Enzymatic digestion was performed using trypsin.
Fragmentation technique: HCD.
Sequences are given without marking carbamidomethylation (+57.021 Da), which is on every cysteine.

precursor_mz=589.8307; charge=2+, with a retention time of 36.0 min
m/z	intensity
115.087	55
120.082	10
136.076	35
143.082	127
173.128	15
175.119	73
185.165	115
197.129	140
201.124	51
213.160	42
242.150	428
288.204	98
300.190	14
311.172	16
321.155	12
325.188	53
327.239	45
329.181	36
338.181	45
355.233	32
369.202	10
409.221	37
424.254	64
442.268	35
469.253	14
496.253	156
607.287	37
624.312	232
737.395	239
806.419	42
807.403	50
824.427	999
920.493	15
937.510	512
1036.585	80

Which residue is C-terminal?
R, that is, arginine.

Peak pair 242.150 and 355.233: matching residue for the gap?
Observed 113.083, residue mass 113.084, matched to leucine or isoleucine (L/I).

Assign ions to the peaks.
115.087: a(2)
136.076: imm(Y)
143.082: b(2)
173.128: IS-CO internal
175.119: y(1)
185.165: VI-CO internal
201.124: IS internal
213.160: VI internal
242.150: b(3)
300.190: VIS internal
311.172: SLQ-H2O internal
321.155: y(2)-NH3
327.239: a(4)
329.181: SLQ internal
338.181: y(2)
355.233: b(4)
369.202: y(6)++
409.221: y(3)
424.254: b(5)-H2O
442.268: b(5)
496.253: y(4)
607.287: y(5)-NH3
624.312: y(5)
737.395: y(6)
806.419: y(7)-H2O
807.403: y(7)-NH3
824.427: y(7)
920.493: y(8)-NH3
937.510: y(8)
1036.585: y(9)

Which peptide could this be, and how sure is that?
#1 AAVISLQSAYR (very high)

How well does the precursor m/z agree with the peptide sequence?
+1.1 ppm, based on a calculated m/z of 589.8300.

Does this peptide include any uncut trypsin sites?
No.

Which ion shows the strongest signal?
Ion y(7) is the peak at m/z 824.427: the last 7 residues (SLQSAYR), charge 1+.

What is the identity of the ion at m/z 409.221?
The signal at m/z 409.221 corresponds to y(3), namely the last 3 residues (AYR), charge 1+.